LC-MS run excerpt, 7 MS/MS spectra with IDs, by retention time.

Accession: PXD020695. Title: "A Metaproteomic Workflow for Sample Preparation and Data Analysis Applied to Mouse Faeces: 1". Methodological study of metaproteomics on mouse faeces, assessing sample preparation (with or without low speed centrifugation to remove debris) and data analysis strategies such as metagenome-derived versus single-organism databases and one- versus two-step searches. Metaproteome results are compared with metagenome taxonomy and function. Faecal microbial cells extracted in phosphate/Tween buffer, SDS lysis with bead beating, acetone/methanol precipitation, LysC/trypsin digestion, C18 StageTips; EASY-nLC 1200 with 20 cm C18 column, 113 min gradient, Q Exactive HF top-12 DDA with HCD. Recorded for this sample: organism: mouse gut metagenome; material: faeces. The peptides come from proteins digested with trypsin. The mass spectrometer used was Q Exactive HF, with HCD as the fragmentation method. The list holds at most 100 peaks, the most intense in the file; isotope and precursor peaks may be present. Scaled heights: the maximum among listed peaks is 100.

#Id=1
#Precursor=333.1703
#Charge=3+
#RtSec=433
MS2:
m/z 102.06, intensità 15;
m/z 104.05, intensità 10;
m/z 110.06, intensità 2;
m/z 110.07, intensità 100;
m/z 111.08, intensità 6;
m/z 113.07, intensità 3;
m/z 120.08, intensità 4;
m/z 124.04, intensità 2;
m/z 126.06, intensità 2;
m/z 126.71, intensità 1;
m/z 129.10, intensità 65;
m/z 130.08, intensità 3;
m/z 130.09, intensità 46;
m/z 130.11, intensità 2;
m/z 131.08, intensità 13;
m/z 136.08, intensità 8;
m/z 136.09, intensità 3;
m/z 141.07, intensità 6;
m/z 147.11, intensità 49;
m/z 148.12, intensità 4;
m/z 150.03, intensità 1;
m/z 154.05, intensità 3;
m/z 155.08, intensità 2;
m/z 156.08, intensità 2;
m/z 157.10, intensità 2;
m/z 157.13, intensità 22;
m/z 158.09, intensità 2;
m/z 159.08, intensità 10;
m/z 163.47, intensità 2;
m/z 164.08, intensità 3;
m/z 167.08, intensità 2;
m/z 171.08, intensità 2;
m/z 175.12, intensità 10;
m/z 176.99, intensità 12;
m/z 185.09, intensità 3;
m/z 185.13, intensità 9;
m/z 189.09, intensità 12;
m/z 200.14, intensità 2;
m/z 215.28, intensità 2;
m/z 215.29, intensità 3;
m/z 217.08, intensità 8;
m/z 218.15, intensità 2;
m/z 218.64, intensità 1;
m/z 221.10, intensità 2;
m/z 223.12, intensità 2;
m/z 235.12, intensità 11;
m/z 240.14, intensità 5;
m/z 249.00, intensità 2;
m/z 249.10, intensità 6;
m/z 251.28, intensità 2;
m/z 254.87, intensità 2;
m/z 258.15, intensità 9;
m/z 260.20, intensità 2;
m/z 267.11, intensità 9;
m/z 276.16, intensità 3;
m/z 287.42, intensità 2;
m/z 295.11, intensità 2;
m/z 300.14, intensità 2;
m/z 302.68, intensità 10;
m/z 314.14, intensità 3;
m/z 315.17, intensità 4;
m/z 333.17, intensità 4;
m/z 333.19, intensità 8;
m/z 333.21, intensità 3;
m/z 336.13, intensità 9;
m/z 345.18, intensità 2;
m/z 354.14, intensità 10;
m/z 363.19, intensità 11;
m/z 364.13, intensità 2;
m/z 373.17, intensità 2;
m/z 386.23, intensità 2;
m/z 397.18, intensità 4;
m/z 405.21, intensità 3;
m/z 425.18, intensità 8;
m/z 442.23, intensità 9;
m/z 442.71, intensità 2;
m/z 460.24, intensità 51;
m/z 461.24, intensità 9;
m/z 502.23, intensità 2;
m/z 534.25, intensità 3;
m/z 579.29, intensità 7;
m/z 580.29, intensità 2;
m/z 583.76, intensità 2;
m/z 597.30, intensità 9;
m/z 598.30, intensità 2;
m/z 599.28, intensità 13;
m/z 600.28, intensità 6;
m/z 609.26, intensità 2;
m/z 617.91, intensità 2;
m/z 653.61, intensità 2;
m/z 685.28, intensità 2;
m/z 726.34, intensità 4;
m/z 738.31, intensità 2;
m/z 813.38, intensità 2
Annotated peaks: 110.07 (imm(H)), 129.10 (y1-H2O), 460.24 (y4), 147.11 (y1), 130.09 (y1-NH3), 157.13 (a2), 102.06 (imm(E)), 131.08 (internal AS-CO), 189.09 (internal SE-CO), 235.12 (internal HP), 363.19 (y3), 159.08 (internal AS), 354.14 (internal SEH), 461.24 (y4 13C), 185.13 (b2), 597.30 (y5), 442.23 (y4-H2O), 267.11 (internal EH), 258.15 (y2-H2O), 336.13 (internal SEH-H2O), 425.18 (internal ASEH), 217.08 (internal SE), 579.29 (y5-H2O), 111.08 (imm(H) 13C), 141.07 (internal AS-H2O), 249.10 (internal EH-H2O), 726.34 (y6), 148.12 (y1 13C), 185.09 (internal PS), 276.16 (y2), 314.14 (internal PSE), 813.38 (y7), 167.08 (internal PS-H2O), 598.30 (y5 13C), 130.11 (y1-H2O 13C), 580.29 (y5-H2O 13C), 345.18 (y3-H2O), 442.71 (y8^2), 157.10 (internal PS-CO)
Peptide: LASEHPSEK
Conf.: almost certain, 99%
Modified residues: none; Monoisotopic mass: 996.4876 Da

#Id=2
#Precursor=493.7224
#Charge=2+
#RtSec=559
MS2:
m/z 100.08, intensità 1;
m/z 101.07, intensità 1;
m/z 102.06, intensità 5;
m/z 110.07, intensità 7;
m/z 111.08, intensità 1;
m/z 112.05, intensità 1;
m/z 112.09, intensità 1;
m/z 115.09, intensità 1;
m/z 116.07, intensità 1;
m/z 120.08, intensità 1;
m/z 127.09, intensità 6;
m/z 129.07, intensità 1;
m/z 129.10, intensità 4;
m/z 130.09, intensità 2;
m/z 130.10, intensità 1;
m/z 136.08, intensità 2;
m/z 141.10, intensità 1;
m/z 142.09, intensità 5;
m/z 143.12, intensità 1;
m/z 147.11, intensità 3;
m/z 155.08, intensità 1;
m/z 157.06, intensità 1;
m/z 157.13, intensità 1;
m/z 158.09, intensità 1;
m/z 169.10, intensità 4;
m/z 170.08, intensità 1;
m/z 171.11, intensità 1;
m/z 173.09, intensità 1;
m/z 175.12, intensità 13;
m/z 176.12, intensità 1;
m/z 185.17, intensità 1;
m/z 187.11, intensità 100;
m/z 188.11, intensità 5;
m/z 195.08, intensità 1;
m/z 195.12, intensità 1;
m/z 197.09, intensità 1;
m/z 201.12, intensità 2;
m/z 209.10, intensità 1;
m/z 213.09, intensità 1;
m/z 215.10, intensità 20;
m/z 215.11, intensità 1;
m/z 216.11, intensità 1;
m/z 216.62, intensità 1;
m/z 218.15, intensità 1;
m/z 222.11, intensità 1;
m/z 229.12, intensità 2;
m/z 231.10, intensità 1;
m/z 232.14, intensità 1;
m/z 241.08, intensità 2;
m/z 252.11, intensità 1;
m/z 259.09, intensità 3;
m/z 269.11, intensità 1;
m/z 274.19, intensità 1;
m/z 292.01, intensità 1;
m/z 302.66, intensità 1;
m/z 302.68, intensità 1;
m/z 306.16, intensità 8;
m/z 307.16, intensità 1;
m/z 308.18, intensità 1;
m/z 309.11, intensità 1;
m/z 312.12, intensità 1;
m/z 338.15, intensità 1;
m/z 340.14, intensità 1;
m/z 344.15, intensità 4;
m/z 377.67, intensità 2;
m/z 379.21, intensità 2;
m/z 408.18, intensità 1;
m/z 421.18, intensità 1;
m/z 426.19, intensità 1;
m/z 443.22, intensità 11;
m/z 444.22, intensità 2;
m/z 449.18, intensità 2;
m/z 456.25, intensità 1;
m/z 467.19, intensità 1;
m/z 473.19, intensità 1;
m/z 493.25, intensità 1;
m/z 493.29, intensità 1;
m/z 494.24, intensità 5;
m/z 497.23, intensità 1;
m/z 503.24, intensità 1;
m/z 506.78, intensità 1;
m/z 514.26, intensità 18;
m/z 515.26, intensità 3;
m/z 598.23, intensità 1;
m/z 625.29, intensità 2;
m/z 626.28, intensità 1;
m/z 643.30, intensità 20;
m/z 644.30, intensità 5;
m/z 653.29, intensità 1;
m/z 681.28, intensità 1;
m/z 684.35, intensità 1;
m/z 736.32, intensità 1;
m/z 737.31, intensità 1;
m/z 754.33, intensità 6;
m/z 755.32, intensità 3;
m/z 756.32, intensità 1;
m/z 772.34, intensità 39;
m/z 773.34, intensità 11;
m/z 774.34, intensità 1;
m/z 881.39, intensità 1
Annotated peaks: 187.11 (a2), 772.34 (y6), 643.30 (y5), 215.10 (b2), 514.26 (y4), 175.12 (y1), 773.34 (y6 13C), 443.22 (y3), 306.16 (y2), 110.07 (imm(H)), 754.33 (y6-H2O), 102.06 (imm(E)), 644.30 (y5 13C), 188.11 (a2 13C), 344.15 (b3), 515.26 (y4 13C), 259.09 (internal EE), 755.32 (y6-NH3), 444.22 (y3 13C), 625.29 (y5-H2O), 229.12 (internal VE), 241.08 (internal EE-H2O), 201.12 (internal VE-CO), 377.67 (y6-H2O^2), 231.10 (internal EE-CO), 158.09 (y1-NH3), 112.09 (imm(R-NH3)), 338.15 (internal EAH), 426.19 (y3-NH3), 209.10 (internal AH), 473.19 (b4), 467.19 (internal EEAH), 176.12 (y1 13C), 307.16 (y2 13C), 216.11 (b2 13C), 497.23 (y4-NH3), 269.11 (internal HM), 197.09 (b2-H2O), 681.28 (b6), 111.08 (imm(H) 13C), 653.29 (a6), 340.14 (internal AHM), 756.32 (y6-NH3 13C)
Peptide: DVEEAHMR
Conf.: almost certain, 99%
Modified residues: none; Monoisotopic mass: 985.4287 Da

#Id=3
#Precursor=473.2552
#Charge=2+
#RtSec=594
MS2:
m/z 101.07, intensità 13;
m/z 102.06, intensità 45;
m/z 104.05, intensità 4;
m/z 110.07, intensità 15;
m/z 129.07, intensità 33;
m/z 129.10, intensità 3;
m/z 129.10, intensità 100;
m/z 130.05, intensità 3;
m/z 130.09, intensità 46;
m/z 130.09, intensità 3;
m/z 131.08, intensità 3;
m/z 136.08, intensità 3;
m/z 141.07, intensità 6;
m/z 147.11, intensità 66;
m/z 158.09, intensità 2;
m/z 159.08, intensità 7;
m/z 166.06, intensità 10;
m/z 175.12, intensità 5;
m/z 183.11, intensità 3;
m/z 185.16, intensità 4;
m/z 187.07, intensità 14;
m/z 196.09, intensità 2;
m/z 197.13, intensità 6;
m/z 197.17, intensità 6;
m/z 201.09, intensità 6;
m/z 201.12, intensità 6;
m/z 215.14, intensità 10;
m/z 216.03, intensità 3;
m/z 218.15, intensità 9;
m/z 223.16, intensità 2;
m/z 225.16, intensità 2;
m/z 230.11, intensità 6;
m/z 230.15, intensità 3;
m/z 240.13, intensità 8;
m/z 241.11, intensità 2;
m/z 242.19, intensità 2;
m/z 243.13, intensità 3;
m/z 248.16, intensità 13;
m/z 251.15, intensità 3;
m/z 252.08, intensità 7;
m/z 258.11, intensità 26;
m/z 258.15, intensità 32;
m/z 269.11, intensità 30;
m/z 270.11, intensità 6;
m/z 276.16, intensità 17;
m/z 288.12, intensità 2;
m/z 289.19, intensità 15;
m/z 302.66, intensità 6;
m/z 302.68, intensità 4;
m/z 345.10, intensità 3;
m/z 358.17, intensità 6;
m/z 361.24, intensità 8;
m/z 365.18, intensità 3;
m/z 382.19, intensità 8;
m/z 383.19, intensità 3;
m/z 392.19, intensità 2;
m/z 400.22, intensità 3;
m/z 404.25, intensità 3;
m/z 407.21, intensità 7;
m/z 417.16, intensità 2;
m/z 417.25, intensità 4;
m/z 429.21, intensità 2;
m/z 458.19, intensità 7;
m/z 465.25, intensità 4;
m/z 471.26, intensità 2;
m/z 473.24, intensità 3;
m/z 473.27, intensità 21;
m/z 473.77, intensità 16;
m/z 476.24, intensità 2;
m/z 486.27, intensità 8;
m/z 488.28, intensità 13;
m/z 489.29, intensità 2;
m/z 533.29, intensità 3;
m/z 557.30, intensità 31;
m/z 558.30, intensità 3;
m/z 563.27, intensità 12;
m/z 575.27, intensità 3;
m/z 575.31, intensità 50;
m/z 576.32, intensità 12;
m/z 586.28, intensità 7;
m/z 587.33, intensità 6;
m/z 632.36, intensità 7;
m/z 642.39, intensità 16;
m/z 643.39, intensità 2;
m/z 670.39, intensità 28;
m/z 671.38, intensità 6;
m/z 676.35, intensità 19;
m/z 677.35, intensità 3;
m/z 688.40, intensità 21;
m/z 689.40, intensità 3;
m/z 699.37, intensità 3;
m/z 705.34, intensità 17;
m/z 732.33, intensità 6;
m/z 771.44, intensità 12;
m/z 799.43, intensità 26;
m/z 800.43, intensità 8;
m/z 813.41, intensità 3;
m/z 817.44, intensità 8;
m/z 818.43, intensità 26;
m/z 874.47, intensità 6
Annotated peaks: 129.10 (y1-H2O), 147.11 (y1), 575.31 (y6), 130.09 (y1-NH3), 102.06 (imm(E)), 129.07 (b2), 557.30 (y6-H2O), 670.39 (y7-H2O), 258.11 (b3), 799.43 (y8-H2O), 688.40 (y7), 289.19 (y3), 101.07 (a2), 488.28 (y5), 576.32 (y6 13C), 218.15 (y2), 817.44 (y8), 800.43 (y8-H2O 13C), 874.47 (y9), 358.17 (internal SAQA), 230.11 (a3), 201.12 (y2-NH3), 417.25 (y4), 558.30 (y6-H2O 13C), 689.40 (y7 13C), 400.22 (y4-NH3), 489.29 (y5 13C), 471.26 (y5-NH3)
Peptide: AGELSAQAAK
Conf.: almost certain, 99%
Modified residues: none; Monoisotopic mass: 944.4927 Da

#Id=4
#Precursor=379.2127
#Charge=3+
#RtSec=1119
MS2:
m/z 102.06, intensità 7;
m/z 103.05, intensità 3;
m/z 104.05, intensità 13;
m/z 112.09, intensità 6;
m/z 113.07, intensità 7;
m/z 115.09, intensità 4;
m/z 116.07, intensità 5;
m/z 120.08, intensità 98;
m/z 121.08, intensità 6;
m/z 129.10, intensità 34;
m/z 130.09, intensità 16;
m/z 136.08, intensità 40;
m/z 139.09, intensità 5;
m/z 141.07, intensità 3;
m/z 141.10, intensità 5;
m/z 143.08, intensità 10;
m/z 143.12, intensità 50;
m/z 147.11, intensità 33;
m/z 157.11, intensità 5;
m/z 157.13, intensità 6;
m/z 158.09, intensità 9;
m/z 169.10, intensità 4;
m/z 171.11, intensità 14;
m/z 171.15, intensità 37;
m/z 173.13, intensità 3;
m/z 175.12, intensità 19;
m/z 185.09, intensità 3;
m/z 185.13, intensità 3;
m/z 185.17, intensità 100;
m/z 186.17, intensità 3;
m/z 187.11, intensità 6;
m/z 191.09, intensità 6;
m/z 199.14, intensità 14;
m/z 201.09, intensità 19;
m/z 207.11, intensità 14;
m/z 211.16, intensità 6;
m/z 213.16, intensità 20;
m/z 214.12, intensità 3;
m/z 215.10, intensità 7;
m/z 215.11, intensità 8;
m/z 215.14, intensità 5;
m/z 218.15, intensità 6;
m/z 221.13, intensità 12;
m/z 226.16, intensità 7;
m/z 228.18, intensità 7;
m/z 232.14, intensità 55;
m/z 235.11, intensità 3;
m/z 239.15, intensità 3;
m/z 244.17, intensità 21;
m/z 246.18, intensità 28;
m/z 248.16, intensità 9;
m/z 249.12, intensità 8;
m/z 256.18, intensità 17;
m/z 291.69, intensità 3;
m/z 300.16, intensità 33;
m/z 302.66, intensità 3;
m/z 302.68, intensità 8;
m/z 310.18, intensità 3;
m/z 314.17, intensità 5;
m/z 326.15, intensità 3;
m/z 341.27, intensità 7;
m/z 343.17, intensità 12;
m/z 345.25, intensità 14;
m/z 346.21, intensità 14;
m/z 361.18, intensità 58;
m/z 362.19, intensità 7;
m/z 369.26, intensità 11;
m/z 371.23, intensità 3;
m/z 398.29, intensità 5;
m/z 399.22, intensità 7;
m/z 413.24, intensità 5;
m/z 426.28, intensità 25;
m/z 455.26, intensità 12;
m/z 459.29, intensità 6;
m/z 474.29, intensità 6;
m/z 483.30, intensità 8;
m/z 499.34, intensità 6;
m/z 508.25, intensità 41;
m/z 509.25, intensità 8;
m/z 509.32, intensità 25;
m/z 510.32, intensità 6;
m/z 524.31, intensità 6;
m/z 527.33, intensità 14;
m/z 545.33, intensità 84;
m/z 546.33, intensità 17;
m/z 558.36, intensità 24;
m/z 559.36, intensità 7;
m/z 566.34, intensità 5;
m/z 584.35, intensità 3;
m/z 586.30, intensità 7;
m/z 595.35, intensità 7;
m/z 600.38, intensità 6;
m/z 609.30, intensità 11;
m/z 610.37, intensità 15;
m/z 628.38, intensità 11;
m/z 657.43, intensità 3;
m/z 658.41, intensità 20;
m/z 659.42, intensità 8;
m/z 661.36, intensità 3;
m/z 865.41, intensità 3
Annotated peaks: 120.08 (b2-NH3^2), 361.18 (y3), 232.14 (y2), 508.25 (y4), 426.28 (b4), 509.32 (b5-H2O), 175.12 (y1), 256.18 (b2), 610.37 (b6-H2O), 527.33 (b5), 343.17 (y3-H2O), 609.30 (y5), 369.26 (b3), 628.38 (b6), 158.09 (y1-NH3), 509.25 (y4 13C), 215.11 (y2-NH3), 341.27 (a3), 362.19 (y3 13C), 228.18 (a2), 102.06 (imm(E)), 510.32 (b5-H2O 13C), 112.09 (imm(R-NH3)), 600.38 (a6), 499.34 (a5), 157.11 (y1-H2O), 398.29 (a4), 371.23 (internal VIGT), 239.15 (b2-NH3)
Peptide: RVIGTTFEGR
Conf.: almost certain, 99%
Modified residues: none; Monoisotopic mass: 1134.6146 Da

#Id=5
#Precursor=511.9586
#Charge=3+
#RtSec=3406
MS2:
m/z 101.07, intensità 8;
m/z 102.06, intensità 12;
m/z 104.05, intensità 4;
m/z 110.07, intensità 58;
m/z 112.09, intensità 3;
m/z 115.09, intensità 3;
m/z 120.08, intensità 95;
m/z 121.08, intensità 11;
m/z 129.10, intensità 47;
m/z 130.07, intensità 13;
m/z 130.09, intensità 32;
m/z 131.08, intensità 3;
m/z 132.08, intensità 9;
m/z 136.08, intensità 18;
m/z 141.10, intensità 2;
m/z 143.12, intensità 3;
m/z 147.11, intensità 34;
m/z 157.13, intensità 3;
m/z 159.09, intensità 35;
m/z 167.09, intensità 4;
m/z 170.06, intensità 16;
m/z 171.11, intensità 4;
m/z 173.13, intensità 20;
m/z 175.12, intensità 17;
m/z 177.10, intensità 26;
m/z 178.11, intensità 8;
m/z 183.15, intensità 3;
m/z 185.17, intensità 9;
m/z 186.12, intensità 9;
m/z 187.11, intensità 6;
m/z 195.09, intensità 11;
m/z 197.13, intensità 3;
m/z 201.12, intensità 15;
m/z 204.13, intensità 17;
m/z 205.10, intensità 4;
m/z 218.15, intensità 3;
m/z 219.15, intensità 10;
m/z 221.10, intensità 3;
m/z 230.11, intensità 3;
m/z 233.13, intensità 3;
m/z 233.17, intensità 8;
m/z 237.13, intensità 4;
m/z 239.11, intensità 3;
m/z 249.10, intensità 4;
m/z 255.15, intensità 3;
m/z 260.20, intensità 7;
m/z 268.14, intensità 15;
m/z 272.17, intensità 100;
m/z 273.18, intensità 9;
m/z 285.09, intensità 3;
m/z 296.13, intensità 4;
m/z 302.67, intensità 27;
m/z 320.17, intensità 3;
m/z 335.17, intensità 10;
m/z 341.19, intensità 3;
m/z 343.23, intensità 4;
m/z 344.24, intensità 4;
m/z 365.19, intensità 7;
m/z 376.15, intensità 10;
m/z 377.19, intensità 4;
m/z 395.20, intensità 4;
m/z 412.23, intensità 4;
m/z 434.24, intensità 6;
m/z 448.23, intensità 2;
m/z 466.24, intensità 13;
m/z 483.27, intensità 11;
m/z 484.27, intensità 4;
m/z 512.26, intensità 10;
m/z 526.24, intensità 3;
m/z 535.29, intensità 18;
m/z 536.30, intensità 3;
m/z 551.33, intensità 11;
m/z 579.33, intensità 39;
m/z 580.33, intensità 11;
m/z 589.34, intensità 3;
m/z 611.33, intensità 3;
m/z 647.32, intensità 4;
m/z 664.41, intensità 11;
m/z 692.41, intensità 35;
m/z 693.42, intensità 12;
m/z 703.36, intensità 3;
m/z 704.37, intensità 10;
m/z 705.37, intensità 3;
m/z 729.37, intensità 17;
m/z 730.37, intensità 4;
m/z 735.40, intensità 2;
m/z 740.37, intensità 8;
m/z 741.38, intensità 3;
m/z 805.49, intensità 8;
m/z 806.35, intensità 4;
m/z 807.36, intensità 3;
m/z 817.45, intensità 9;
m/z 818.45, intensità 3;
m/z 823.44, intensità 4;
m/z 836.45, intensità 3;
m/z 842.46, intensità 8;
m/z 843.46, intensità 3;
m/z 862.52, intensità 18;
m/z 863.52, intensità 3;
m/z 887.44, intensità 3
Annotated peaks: 110.07 (imm(H)), 129.10 (y1-H2O), 579.33 (b5), 692.41 (b6), 147.11 (y1), 130.09 (y1-NH3), 862.52 (b8), 535.29 (y5), 204.13 (y2), 729.37 (y7), 268.14 (b2), 466.24 (b4), 693.42 (b6 13C), 580.33 (b5 13C), 664.41 (a6), 551.33 (a5), 335.17 (y3), 186.12 (y2-H2O), 805.49 (b7), 842.46 (y8), 101.07 (imm(Q)), 365.19 (b3), 187.11 (y2-NH3), 434.24 (y4), 730.37 (y7 13C), 104.05 (imm(M)), 395.20 (internal GHTV), 296.13 (internal GHT), 843.46 (y8 13C), 863.52 (b8 13C), 536.30 (y5 13C), 112.09 (imm(R-NH3)), 448.23 (b4-H2O)
Peptide: [Gln->pyro-Glu]-QRPTLIIGHTVMGK
Conf.: almost certain, 99%
Modified residues: cyclisation to pyroglutamate on the N-terminus; Monoisotopic mass: 1532.8497 Da

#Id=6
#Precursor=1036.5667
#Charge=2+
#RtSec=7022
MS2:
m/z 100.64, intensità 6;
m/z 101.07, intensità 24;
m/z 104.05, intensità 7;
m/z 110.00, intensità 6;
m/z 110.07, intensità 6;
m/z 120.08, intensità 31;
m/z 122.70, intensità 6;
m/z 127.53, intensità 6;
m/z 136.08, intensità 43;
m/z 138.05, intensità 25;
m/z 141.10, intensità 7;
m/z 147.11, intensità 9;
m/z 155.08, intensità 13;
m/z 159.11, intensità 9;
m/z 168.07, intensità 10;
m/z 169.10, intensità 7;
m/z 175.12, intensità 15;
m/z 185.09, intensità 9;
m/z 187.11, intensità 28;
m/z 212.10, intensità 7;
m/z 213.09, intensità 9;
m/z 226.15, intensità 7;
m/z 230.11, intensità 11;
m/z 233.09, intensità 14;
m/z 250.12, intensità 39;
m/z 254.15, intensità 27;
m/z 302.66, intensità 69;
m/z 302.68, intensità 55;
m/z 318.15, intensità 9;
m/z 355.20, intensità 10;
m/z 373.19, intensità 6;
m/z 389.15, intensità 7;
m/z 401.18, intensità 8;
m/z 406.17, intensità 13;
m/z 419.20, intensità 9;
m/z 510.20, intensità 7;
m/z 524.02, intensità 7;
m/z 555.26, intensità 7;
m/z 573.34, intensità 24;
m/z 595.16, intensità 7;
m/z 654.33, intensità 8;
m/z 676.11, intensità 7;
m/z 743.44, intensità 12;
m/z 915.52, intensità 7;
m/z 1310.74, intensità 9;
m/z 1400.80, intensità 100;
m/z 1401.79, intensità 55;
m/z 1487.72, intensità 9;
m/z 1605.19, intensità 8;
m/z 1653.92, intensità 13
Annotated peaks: 1400.80 (y14), 120.08 (imm(F)), 187.11 (b2), 254.15 (internal PGV), 573.34 (y5), 175.12 (y1), 1653.92 (y17), 743.44 (y7), 230.11 (internal TAG), 355.20 (internal TPGV), 318.15 (b3), 419.20 (b4), 159.11 (a2), 401.18 (b4-H2O), 654.33 (b7-H2O), 212.10 (internal TAG-H2O), 555.26 (b6-H2O), 104.05 (imm(M)), 169.10 (b2-H2O), 915.52 (y9), 373.19 (internal PAFG)
Peptide: SVMTPGVPAFGLTAGLPSTLR
Conf.: highly likely, 90%
Modified residues: none; Monoisotopic mass: 2071.1136 Da

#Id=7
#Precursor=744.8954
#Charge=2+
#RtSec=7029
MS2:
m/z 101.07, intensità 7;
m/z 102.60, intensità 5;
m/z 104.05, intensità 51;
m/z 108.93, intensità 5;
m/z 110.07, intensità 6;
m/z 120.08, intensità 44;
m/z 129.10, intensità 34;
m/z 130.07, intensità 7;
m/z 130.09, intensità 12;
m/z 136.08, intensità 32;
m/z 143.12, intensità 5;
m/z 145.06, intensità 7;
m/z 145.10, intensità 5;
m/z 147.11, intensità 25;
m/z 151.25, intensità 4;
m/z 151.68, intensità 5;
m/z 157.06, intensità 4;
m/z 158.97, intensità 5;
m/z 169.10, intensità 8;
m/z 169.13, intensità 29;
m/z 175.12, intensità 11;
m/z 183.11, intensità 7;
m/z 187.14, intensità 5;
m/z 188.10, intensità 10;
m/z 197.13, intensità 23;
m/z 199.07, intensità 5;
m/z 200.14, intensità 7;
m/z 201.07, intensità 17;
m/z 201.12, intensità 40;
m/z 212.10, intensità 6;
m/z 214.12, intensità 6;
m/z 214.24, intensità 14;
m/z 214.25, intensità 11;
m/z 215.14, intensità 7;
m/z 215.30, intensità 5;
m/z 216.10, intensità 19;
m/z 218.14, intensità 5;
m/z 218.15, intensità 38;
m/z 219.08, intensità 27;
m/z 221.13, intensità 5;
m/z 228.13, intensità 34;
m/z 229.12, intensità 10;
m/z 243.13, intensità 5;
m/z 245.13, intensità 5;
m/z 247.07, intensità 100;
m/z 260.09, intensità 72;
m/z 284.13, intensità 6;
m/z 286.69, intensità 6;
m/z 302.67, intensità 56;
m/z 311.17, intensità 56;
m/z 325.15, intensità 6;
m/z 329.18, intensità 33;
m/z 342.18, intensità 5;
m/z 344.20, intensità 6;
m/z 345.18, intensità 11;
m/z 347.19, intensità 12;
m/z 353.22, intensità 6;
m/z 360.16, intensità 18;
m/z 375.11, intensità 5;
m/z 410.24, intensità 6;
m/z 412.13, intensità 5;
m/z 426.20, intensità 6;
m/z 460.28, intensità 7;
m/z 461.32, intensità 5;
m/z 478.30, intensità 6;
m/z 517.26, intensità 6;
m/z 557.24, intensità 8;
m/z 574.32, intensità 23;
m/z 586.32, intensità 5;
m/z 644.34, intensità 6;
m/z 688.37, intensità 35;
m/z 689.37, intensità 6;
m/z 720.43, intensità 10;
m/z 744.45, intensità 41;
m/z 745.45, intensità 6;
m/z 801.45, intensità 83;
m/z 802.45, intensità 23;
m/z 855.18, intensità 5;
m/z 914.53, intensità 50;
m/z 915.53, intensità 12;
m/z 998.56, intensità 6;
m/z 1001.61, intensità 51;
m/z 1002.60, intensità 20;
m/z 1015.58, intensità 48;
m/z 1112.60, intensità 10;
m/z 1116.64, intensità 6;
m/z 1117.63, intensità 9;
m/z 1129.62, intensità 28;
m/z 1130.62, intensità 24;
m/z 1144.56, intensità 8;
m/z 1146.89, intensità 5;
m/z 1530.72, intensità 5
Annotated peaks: 247.07 (b2), 801.45 (y7), 104.05 (imm(M)), 914.53 (y8), 1015.58 (y9), 201.12 (y2-NH3), 218.15 (y2), 688.37 (y6), 129.10 (y1-H2O), 228.13 (internal IN), 329.18 (y3-H2O), 1129.62 (y10), 219.08 (a2), 147.11 (y1), 1130.62 (y10 13C), 197.13 (internal TI-H2O), 574.32 (y5), 802.45 (y7 13C), 216.10 (internal NT), 360.16 (b3), 347.19 (y3), 915.53 (y8 13C), 130.09 (y1-NH3), 229.12 (internal DI), 188.10 (internal NT-CO), 1112.60 (y10-NH3), 557.24 (b5-H2O), 460.28 (y4), 200.14 (y2-H2O), 215.14 (internal TI), 689.37 (y6 13C), 998.56 (y9-NH3), 243.13 (internal LE), 342.18 (internal LNN), 187.14 (internal TI-CO)
Peptide: MDINTILNNLEAK
Conf.: almost certain, 99%
Modified residues: none; Monoisotopic mass: 1487.7654 Da